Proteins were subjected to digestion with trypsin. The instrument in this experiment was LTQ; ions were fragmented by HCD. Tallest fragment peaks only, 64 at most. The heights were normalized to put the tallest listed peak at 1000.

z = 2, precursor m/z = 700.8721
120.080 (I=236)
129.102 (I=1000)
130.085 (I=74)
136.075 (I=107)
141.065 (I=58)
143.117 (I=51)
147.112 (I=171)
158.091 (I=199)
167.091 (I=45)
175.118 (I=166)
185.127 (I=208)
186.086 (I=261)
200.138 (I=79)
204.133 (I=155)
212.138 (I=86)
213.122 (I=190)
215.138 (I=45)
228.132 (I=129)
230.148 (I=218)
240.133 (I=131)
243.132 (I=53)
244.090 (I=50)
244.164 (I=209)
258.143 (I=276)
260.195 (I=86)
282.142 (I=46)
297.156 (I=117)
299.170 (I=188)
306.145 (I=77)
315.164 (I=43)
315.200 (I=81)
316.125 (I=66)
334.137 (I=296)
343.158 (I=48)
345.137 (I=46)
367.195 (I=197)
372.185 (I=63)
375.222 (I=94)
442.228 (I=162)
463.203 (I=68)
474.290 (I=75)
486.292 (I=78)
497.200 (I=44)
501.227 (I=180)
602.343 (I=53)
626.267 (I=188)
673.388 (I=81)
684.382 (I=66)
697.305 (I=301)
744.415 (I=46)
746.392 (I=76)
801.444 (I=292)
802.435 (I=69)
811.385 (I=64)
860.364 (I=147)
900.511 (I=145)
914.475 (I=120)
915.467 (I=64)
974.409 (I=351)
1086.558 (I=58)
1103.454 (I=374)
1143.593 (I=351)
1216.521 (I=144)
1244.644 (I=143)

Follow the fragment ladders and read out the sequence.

Precursor m/z 700.8721 at 2+ works out to 1399.730 Da neutral mass.

y series read C-terminus first; origin at water plus a proton (19.018):
y1 147.112: +128.094 = K
y2 244.164: +97.052 = P
y3 315.200: +71.036 = A
y ion 602.343: +287.143 = a gap, perhaps M + R, or T + W
y ion 673.388: +71.045 = A
y ion 744.415: +71.027 = A
y ion 801.444: +57.029 = G
y ion 900.511: +99.067 = V
y ion 1086.558: +186.047 = a gap, perhaps A + D, or E + G
y ion 1143.593: +57.035 = G
y ion 1244.644: +101.051 = T
From the final y ion to the full peptide (MH+): 156.09 = V with the terminal +57.02

The b series goes from the N-terminus, and its starting value is a proton (1.007):
b2 258.143: +257.136 = a gap, perhaps A + W, or E + K, or R + T
b3 315.164: +57.021 = G
b4 372.185: +57.021 = G
b5 501.227: +129.042 = E

So far the sequence reads (+57.02)-VTGGEVGAA(287.143 Da)APK, with masses in place of the unread parts.

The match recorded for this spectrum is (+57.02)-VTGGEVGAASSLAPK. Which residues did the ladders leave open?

The gap of 287.143 is SSL, calculated 287.148.
Whole peptide: calculated 1399.731 Da, measured 1399.730.

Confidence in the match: fairly high
Peaks accounted for: a1 129.102, y1-NH3 130.085, y1 147.112, int. VGA 228.132, a2 230.148, b2-H2O 240.133, int. GGE 244.090, y2 244.164, b2 258.143, b3-H2O 297.156, int. VGAA 299.170, b3 315.164, y3 315.200, int. GGEV 343.158, int. TGGE 345.137, b4 372.185, b5 501.227, y6 602.343, y7 673.388, y8 744.415, y9 801.444, y10 900.511, y12 1086.558, y13 1143.593, y14 1244.644